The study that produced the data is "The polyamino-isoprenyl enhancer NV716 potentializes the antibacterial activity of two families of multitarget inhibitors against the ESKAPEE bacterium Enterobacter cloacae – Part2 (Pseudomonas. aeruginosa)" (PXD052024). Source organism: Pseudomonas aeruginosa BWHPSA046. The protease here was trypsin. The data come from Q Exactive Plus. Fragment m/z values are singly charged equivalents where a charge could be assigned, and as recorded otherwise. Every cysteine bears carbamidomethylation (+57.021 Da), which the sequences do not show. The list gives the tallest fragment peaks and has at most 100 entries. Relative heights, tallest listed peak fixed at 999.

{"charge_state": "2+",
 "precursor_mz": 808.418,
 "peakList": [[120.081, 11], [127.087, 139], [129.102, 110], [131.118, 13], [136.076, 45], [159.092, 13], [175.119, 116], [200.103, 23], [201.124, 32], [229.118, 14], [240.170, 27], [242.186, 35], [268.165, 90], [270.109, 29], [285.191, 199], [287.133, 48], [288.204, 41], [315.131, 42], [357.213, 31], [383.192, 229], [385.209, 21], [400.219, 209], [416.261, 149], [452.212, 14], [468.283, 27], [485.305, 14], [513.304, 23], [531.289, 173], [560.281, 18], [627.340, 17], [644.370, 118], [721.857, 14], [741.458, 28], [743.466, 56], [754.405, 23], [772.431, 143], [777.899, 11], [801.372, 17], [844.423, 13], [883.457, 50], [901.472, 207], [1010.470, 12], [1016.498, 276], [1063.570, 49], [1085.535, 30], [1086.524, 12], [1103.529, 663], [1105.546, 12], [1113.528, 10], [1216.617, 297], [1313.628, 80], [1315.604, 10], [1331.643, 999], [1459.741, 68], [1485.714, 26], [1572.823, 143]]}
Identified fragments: 175.119 -> y1 | 288.204 -> y2 | 416.261 -> y3 | 531.289 -> y4 | 644.370 -> y5 | 772.431 -> y6 | 901.472 -> y7 | 1016.498 -> y8 | 1103.529 -> y9 | 1216.617 -> y10 | 1331.643 -> y11 | 285.191 -> b2 | 400.219 -> b3 | 513.304 -> b4 | 627.340 -> y5-NH3 | 883.457 -> y7-H2O | 1313.628 -> y11-H2O | 1485.714 -> y12-NH3 | 268.165 -> b2-NH3 | 383.192 -> b3-NH3 | 485.305 -> a4 | 201.124 -> internal-LS | 229.118 -> internal-DL | 287.133 -> internal-K[Carbamyl]D
Ranked matches:
1. IK[Carbamyl]DLSDEQIDQLR 0.90
Molecular formula: C67H114N20O26
Neutral mass: 1614.821 Da
Residues whose order the peaks leave open: I1-K2